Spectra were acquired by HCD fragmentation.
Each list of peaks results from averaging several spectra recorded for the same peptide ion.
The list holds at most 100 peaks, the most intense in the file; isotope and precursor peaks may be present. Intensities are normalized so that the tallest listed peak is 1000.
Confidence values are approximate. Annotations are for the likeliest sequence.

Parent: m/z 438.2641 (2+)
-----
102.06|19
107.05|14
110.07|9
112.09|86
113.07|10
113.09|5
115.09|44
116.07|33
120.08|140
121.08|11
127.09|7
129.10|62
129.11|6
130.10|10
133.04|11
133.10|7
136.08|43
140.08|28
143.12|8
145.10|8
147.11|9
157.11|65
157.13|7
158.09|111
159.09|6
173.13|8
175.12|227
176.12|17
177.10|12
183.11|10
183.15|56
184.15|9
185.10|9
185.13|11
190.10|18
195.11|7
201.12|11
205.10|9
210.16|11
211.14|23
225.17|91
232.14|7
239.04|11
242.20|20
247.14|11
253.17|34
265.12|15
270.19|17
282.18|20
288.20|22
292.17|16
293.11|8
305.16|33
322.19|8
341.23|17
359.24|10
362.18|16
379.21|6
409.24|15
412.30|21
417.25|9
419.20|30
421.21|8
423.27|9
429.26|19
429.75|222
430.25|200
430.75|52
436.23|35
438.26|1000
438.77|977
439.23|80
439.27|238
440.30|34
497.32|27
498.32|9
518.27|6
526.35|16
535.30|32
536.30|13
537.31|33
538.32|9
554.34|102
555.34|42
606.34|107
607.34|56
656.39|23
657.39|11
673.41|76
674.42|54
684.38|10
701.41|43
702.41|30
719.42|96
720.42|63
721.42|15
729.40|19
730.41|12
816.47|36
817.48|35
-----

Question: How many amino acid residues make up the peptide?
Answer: Residues: 8.

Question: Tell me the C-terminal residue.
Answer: Arginine, written R.

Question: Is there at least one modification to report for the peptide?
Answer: Negative.

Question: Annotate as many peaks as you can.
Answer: 175.12 [y1], 322.19 [y2], 379.21 [y3], 436.23 [y4], 535.30 [y5], 606.34 [y6], 719.42 [y7], 270.19 [b2], 341.23 [b3], 440.30 [b4], 497.32 [b5], 554.34 [b6], 701.41 [b7], 157.11 [y1-H2O], 158.09 [y1-NH3], 305.16 [y2-NH3], 362.18 [y3-NH3], 419.20 [y4-NH3], 518.27 [y5-NH3], 253.17 [b2-NH3], 423.27 [b4-NH3], 537.31 [b6-NH3], 684.38 [b7-NH3], 129.11 [a1], 242.20 [a2], 412.30 [a4], 526.35 [a6], 673.41 [a7], 429.26 [prec-H2O 2+], 429.75 [prec-NH3 2+], 438.26 [prec 2+], 157.13 [IA-CO internal], 177.10 [GF-CO internal], 185.13 [IA internal], 205.10 [GF internal], 112.09 [immonium R-NH3], 120.08 [immonium F], 113.09 [immonium R-NH3 isotope], 121.08 [immonium F isotope], 159.09 [y1-NH3 isotope], 176.12 [y1 isotope], 430.25 [prec-NH3 2+ isotope], 430.75 [prec-NH3 2+ 2nd isotope], 438.77 [prec 2+ isotope], 439.27 [prec 2+ 2nd isotope], 498.32 [b5 isotope], 536.30 [y5 isotope], 538.32 [b6-NH3 isotope], 555.34 [b6 isotope], 607.34 [y6 isotope], 674.42 [a7 isotope], 702.41 [b7 isotope], 720.42 [y7 isotope], 721.42 [y7 2nd isotope]

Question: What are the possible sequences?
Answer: RIAVGGFR
Assignment confidence: high
Other contenders: nothing close

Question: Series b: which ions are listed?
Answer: b2, b3, b4, b5, b6 and b7.

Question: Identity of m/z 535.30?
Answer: The peak at m/z 535.30 is the ion y5, which here means the last 5 residues (VGGFR), charge 1+.

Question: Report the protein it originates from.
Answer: Keratin, type II cuticular Hb5 (KRT85, P78386), residues 65 to 72.

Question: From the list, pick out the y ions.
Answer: y1, y2, y3, y4, y5, y6 and y7.